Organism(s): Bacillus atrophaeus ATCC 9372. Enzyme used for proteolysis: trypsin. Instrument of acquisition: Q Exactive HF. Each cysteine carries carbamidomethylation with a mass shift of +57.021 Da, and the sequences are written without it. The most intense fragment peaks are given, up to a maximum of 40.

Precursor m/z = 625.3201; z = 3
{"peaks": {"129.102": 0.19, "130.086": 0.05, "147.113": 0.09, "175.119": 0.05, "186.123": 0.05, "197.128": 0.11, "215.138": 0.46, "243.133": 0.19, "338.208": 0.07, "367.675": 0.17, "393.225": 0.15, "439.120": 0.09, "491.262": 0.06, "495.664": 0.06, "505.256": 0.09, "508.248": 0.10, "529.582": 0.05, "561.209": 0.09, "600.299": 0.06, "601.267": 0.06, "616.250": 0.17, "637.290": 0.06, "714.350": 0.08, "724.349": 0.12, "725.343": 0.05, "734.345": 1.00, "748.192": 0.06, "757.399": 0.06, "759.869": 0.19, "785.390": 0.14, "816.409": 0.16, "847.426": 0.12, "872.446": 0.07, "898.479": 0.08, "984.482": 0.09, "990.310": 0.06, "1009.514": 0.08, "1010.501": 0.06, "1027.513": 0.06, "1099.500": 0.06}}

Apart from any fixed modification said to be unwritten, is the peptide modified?
No, none.

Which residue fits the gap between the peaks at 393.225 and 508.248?
A residue mass of 115.027, that of aspartate (D), matches the observed gap of 115.023.

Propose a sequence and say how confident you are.
* EILAGKYDHLPEDAFR: 99%

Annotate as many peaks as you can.
y1 at 175.119; int(GK) at 186.123; a2 at 215.138; b2 at 243.133; b3-H2O at 338.208; y6 2+ at 367.675; y3 at 393.225; b9-H2O 2+ at 505.256; y4 at 508.248; y5 at 637.290; y12 2+ at 724.349; y6 at 734.345; y13 2+ at 759.869; y14 2+ at 816.409; y7 at 847.426; b8-H2O at 872.446; y8 at 984.482; b9-H2O at 1009.514; b9-NH3 at 1010.501; b9 at 1027.513; y9 at 1099.500

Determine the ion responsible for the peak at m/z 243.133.
mz=243.133; ion=b2; description=the first 2 residues (EI), charge 1+